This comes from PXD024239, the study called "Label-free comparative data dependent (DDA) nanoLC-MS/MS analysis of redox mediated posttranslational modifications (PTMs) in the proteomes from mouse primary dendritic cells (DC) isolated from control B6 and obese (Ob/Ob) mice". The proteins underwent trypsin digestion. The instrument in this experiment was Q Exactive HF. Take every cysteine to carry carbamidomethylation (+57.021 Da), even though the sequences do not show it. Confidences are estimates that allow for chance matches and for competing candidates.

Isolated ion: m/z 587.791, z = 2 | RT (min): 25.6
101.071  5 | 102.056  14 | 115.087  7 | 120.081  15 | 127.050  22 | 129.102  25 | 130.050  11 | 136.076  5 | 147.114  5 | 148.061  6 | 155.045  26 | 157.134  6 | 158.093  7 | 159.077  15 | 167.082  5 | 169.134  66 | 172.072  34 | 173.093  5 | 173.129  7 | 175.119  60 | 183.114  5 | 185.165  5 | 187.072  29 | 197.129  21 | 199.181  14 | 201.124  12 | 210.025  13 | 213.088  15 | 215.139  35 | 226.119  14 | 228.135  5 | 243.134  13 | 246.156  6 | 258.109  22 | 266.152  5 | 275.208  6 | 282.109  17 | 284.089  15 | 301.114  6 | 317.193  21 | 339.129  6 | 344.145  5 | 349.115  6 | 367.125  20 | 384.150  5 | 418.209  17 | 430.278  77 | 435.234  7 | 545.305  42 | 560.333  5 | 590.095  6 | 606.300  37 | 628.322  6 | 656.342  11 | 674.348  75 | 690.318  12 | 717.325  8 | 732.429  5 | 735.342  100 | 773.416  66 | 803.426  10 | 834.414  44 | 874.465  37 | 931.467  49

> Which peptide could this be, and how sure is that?
GNETVEDIAAR
Posterior probability: 0.99
Alternative assignments: none

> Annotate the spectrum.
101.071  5 unknown | 102.056  14 E immonium | 115.087  7 unknown | 120.081  15 unknown | 127.050  22 unknown | 129.102  25 unknown | 130.050  11 unknown | 136.076  5 unknown | 147.114  5 unknown | 148.061  6 unknown | 155.045  26 b2-NH3+ | 157.134  6 unknown | 158.093  7 y1-NH3+ | 159.077  15 unknown | 167.082  5 unknown | 169.134  66 unknown | 172.072  34 b2+ | 173.093  5 unknown | 173.129  7 unknown | 175.119  60 y1+ | 183.114  5 unknown | 185.165  5 unknown | 187.072  29 unknown | 197.129  21 unknown | 199.181  14 unknown | 201.124  12 unknown | 210.025  13 unknown | 213.088  15 unknown | 215.139  35 unknown | 226.119  14 unknown | 228.135  5 unknown | 243.134  13 unknown | 246.156  6 y2+ | 258.109  22 unknown | 266.152  5 unknown | 275.208  6 unknown | 282.109  17 unknown | 284.089  15 b3-NH3+ | 301.114  6 b3+ | 317.193  21 y3+ | 339.129  6 unknown | 344.145  5 internal-VED | 349.115  6 unknown | 367.125  20 unknown | 384.150  5 b4-H2O+ | 418.209  17 unknown | 430.278  77 y4+ | 435.234  7 unknown | 545.305  42 y5+ | 560.333  5 unknown | 590.095  6 unknown | 606.300  37 unknown | 628.322  6 unknown | 656.342  11 y6-H2O+ | 674.348  75 y6+ | 690.318  12 unknown | 717.325  8 unknown | 732.429  5 unknown | 735.342  100 unknown | 773.416  66 y7+ | 803.426  10 unknown | 834.414  44 unknown | 874.465  37 y8+ | 931.467  49 unknown

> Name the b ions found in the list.
b2 and b3.

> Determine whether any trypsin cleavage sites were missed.
Zero missed sites.

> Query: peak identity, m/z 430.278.
The ion y4+ accounts for m/z 430.278: the last 4 residues (IAAR), charge 1+.

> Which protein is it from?
Sodium/potassium-transporting ATPase subunit alpha-1 (Atp1a1, Q8VDN2), residues 637 to 647 (other genes whose proteins hold it: 2).